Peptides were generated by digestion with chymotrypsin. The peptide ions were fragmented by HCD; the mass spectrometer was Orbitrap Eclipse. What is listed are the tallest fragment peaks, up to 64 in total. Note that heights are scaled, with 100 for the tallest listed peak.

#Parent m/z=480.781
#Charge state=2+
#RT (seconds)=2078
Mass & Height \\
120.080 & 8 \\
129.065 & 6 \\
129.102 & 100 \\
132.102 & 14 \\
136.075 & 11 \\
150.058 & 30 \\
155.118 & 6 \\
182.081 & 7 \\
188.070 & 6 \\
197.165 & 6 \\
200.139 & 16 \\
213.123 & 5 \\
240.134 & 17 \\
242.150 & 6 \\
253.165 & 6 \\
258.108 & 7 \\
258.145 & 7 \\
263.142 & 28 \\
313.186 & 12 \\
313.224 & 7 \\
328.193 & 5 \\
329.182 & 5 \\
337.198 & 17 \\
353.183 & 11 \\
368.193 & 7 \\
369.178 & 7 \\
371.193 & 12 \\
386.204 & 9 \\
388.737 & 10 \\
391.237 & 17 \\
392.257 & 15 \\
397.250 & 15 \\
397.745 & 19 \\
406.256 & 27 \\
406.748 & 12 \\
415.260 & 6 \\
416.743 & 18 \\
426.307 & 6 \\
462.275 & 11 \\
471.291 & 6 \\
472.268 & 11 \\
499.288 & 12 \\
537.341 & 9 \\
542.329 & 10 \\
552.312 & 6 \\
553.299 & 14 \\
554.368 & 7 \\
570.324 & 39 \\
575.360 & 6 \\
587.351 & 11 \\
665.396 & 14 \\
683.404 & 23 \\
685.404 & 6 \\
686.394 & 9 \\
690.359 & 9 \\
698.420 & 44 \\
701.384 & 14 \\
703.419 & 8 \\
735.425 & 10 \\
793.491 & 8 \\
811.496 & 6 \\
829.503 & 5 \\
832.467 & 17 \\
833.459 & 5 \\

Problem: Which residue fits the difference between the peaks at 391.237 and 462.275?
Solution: It works out to 71.038, which fits alanine (A) (residue mass 71.037).

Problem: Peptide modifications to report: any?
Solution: Modifications to report: none.

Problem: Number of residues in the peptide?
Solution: The peptide has 8 residues.

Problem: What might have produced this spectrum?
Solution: KEQLAKLM (99%)

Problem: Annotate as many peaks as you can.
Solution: 150.058: y_1; 200.139: internal AK; 240.134: b_2-H2O; 242.150: internal QL; 258.108: internal EQ; 258.145: b_2; 263.142: y_2; 313.186: internal QLA; 313.224: internal LAK; 353.183: internal EQL-H2O; 368.193: b_3-H2O; 369.178: b_3-NH3; 371.193: internal EQL; 386.204: b_3; 391.237: y_3; 397.250: b_7-H2O 2+; 397.745: b_7-NH3 2+; 406.256: b_7 2+; 426.307: internal LAKL; 462.275: y_4; 471.291: a_4; 472.268: precursor-NH3 2+; 499.288: b_4; 542.329: a_5; 552.312: b_5-H2O; 553.299: b_5-NH3; 570.324: b_5; 575.360: y_5; 686.394: y_6-NH3; 698.420: b_6; 703.419: y_6; 793.491: b_7-H2O; 811.496: b_7; 832.467: y_7